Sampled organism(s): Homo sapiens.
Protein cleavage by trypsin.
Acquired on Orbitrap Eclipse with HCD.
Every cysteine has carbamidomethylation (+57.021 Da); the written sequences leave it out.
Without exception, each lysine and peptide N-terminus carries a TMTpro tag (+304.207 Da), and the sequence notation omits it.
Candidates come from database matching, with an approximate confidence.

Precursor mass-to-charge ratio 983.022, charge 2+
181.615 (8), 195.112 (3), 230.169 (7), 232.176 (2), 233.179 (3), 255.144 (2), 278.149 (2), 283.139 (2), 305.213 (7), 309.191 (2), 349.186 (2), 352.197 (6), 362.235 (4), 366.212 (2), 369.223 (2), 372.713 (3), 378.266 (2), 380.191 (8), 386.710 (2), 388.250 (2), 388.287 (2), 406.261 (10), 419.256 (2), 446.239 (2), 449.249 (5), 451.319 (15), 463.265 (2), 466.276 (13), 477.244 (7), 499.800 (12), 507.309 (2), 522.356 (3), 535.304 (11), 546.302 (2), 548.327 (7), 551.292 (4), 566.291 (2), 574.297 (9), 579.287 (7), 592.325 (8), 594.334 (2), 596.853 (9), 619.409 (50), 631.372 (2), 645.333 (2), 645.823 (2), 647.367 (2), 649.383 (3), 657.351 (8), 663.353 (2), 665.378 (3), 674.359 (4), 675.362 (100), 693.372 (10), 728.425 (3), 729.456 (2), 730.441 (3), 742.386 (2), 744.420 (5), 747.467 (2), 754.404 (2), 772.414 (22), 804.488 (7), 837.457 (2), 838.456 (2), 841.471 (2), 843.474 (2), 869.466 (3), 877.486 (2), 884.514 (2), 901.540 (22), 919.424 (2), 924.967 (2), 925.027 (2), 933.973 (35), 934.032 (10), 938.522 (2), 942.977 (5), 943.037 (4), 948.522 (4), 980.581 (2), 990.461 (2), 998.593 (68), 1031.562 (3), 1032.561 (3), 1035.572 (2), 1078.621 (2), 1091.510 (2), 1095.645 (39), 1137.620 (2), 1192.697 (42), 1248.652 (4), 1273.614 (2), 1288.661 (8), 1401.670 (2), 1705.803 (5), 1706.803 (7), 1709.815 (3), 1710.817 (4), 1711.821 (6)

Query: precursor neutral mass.
The neutral mass is 1964.029 Da, from (m/z − 1.00728) × 2.

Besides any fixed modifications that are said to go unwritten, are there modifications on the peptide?
Yes. Reportable: phosphorylation on T4.

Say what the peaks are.
y1+ +K (451.319), y2+ +A (522.356), y3+ +P (619.409), y4+ +Q (747.467), y5+ +G (804.488), y6+ +P (901.540), y7+ +P (998.593), y7++ (499.800), y8+ +P (1095.645), y8++ (548.327), y9+ +P (1192.697), y9++ (596.853), b1+ +T (406.261), b2+ +E (535.304), b3+ +G (592.325), y4-H2O+ (729.456), y4-NH3+ (730.441), y6-NH3+ (884.514), y8-NH3+ (1078.621), b4-H3PO4+ (675.362), b5-H3PO4+ (772.414), b6-H3PO4+ (869.466), b10-H3PO4+ (1248.652), a1+ (378.266), a2+ (507.309), parent-H3PO4++ (934.032), internal PP (195.112), internal PGQ (283.139), internal PPPG (349.186), internal PPGQ (380.191), internal PPPPG (446.239), internal PPPGQ (477.244), internal PPPPGQ (574.297), tag ion (305.213)

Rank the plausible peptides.
TEGT(ph)PPPPGQPAK (99%)

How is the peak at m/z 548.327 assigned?
m/z 548.327 is identified as y8++, representing the last 8 residues (PPPGQPAK), charge 2+.

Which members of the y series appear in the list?
y1, y2, y3, y4, y5, y6, y7, y8 and y9.

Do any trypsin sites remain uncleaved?
There are none.